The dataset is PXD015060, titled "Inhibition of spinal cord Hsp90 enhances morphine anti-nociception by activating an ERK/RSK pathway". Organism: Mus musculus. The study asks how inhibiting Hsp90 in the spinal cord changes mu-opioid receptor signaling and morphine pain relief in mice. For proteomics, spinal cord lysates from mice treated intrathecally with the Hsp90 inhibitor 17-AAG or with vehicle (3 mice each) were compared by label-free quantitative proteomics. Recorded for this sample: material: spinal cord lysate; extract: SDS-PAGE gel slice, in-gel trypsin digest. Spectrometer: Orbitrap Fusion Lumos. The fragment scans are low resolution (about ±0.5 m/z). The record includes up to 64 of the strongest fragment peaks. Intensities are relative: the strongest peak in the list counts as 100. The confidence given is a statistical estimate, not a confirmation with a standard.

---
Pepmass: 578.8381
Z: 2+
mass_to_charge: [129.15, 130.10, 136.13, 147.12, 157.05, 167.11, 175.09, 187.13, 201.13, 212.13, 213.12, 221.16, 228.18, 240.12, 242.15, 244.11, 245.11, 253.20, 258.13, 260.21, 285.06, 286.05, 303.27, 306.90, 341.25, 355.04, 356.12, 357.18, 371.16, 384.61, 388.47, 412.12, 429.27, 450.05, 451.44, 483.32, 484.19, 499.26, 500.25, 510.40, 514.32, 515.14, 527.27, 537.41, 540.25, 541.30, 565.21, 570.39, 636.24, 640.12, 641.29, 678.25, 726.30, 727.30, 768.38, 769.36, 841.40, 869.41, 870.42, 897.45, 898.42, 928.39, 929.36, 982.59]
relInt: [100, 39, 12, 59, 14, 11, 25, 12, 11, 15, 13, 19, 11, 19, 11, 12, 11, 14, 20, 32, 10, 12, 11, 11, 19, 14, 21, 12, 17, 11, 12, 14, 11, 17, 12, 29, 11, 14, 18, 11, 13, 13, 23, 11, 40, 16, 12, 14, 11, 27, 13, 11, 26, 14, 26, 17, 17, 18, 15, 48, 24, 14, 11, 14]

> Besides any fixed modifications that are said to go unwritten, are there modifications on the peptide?
No reportable modification.

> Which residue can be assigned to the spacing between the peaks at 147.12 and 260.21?
Between the peaks lies a gap of 113.09, matching leucine or isoleucine (L/I), for which the residue mass is 113.08.

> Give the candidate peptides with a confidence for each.
#1 KDLGNLQQLK (prob. 90%)
#2 QELREALK(ac)K (prob. 5%)

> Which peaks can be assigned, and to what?
- 129.15: y1-H2O+
- 147.12: y1+
- 242.15: y2-H2O+
- 244.11: b2+
- 260.21: y2+
- 499.26: y4-NH3+
- 897.45: b8+
- 898.42: b8+ M+1

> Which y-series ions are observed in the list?
y1 and y2.

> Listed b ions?
b2 and b8.